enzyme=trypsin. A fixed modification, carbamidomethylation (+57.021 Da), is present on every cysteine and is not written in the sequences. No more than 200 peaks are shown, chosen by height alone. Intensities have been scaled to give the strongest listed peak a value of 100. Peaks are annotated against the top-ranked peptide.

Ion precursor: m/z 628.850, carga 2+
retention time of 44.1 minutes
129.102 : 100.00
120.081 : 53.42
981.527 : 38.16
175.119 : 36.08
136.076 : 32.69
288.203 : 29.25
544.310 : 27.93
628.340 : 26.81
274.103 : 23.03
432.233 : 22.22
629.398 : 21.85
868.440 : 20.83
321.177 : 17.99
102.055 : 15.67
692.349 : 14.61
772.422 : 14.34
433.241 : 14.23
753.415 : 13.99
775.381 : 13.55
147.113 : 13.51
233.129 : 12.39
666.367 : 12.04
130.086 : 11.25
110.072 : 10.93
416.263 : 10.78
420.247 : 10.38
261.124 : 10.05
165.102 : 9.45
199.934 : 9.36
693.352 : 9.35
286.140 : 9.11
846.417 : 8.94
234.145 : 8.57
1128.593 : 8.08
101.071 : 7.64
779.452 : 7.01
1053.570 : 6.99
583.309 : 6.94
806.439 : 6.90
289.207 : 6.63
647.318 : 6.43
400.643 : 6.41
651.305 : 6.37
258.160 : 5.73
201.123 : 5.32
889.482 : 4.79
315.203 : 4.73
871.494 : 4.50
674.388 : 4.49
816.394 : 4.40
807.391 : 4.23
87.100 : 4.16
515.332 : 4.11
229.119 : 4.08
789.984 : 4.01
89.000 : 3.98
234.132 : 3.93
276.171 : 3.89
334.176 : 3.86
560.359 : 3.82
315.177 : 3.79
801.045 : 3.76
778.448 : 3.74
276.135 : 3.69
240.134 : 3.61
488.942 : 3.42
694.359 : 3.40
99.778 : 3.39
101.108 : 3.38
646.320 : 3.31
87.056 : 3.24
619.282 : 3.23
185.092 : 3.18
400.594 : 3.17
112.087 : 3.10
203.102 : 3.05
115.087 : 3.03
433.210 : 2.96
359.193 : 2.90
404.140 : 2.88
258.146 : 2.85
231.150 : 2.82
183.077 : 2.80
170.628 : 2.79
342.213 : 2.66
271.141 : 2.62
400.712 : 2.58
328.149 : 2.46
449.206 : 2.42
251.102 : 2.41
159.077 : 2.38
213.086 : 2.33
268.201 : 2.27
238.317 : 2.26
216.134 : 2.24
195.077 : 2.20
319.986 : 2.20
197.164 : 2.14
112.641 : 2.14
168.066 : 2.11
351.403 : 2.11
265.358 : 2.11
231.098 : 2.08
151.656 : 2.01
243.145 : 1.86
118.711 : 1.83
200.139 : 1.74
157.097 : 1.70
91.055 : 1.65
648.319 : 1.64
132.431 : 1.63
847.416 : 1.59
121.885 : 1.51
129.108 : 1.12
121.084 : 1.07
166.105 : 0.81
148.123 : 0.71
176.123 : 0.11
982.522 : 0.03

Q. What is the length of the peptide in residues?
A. A total of 11 residues.

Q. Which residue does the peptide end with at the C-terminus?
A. K (lysine).

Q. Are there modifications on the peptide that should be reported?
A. Modifications to report: none.

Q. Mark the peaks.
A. y(1) +K 147.113 | y(2) +S 234.145 | y(3) +S 321.177 | y(4) +V 420.247 | y(5) +Y 583.309 | y(7) +GI 753.415 | y(8) +D 868.440 | y(9) +L 981.527 | y(10) +F 1128.593 | b(2) +KF 276.171 | b(6) 674.388 | y(1)-H2O 129.102 | y(1)-NH3 130.086 | y(2)-H2O 216.134 | b(2)-H2O 258.160 | a(1) 101.108 | int LDG 286.140 | int GIY 334.176 | int FLDG 433.210 | int DGIY 449.206 | imm F 120.081 | imm Y 136.076 | imm F isotope 121.084 | y(9) isotope 982.522

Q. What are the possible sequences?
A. KFLDGIYVSSK
Confidence: 0.99

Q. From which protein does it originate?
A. Large ribosomal subunit protein uL6 (G4VG38), residues 170 to 180.

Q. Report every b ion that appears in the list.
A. b2 and b6.

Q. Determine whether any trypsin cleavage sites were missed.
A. It contains 1, located after K1.

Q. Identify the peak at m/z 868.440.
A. m/z 868.440 represents y(8), namely the last 8 residues (DGIYVSSK), charge 1+.